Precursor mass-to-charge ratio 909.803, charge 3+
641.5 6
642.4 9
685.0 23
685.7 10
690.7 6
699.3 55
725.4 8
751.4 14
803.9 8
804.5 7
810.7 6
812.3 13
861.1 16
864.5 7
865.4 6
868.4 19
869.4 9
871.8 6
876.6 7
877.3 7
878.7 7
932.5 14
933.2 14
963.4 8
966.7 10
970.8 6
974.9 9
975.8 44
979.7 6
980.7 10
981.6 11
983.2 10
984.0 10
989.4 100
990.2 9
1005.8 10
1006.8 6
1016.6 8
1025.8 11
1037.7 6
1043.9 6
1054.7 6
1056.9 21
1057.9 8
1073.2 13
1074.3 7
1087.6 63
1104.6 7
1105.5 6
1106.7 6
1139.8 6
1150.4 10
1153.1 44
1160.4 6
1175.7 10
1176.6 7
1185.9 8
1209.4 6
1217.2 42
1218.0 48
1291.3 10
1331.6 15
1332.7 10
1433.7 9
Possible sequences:
1. DRWRAKLNWGIPLEQLPVMEFE (prob. 0.90)
Monoisotopic mass: 2726.4003 Da
Intensity explained: 46%
Cleavages seen: 11 of 21
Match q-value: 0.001
Organism: Schizosaccharomyces pombe
Measured neutral mass: 2726.387 Da
Residues whose order the peaks leave open: D1-G10, P12-L13
Fragment ions:
642.4	b10 2+
699.3	b11 2+
751.4	y6
803.9	b13 2+
861.1	b21 3+
864.5	y7
868.4	b14 2+
932.5	b15 2+
989.4	b16 2+
1037.7	b17 2+
1087.6	b18 2+
1104.6	y9-NH3
1153.1	b19 2+
1217.2	b20 2+
1331.6	y11
1332.7	y11 M+1

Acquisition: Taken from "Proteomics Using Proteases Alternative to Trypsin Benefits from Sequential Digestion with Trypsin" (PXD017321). Sample organism: Schizosaccharomyces pombe OY26. Sample conditions: strain: oy26; material: whole cell lysate; extract: in-gel digest with AspN. Cleavage enzyme: Asp-N. The fragmentation method was CID, and the measurements were made on LTQ Orbitrap Elite. Low-resolution MS/MS; allow 0.5 m/z on fragment masses.